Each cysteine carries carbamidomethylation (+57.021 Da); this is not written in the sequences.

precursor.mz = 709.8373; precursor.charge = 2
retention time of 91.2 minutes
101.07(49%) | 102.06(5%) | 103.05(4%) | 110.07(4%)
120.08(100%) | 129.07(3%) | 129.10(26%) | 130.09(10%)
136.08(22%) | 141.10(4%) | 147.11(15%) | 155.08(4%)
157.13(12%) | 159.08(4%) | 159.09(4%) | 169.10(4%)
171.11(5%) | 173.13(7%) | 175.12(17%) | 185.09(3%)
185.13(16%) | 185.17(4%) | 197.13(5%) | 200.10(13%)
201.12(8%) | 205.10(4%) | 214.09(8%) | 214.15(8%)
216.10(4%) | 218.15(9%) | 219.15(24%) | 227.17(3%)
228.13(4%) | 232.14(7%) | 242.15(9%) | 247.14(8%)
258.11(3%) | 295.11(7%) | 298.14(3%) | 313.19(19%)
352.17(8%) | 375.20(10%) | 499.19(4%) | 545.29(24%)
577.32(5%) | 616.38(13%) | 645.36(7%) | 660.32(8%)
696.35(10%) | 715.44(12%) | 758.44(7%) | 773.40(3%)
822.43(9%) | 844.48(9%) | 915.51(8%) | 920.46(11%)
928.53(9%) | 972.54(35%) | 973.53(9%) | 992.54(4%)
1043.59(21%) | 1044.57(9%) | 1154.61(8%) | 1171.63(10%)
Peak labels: y1 +K 147.11, y2 +A 218.15, y5 +PTE 545.29, y6 +D 660.32, y7 +L 773.40, y8 +F 920.46, b2 +FG 205.10, b3 +F 352.17, b4 +M[Oxidation] 499.19, y1-H2O 129.10, y1-NH3 130.09, y2-NH3 201.12, immonium E 102.06, immonium F 120.08
What it could be:
* FGFM[Oxidation]FLDPTEAK [high, 99%]
Mods: oxidation on M4; Monoisotopic mass: 1417.6588 Da; Share of listed intensity explained: 32%; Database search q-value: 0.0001; Organism: Phaeocystis antarctica; Observed mass: 1417.660 Da

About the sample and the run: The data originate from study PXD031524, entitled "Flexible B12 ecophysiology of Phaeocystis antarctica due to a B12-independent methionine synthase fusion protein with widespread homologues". Species of origin: Phaeocystis antarctica. Digested with trypsin. Recorded on Q Exactive.